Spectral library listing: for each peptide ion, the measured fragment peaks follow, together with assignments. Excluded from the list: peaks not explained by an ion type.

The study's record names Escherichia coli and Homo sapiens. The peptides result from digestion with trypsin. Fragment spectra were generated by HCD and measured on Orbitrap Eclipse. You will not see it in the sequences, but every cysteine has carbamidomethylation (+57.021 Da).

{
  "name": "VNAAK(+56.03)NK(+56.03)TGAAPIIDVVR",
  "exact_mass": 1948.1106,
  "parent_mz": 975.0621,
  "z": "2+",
  "masses": [175.12, 214.12, 256.17, 285.16, 299.17, 356.19, 373.26, 441.25, 488.28, 540.32, 601.37, 811.51, 838.48, 882.54, 953.58, 1010.60, 1111.65, 1295.77, 1409.82, 1593.94, 1594.94],
  "heights": [24, 15, 10, 24, 19, 11, 27, 16, 23, 16, 12, 80, 11, 35, 17, 87, 100, 35, 62, 14, 16],
  "ion": ["y1", "b2", "int(AK(+56.03))", "b3", "int(K(+56.03)N)", "b4", "y3", "int(NAAK(+56.03))", "y4", "b5", "y5", "y7", "b7", "y8", "y9", "y10", "y11", "y12", "y13", "y14", "y14 M+1"]
}
Assignment confidence: fairly confident, 90%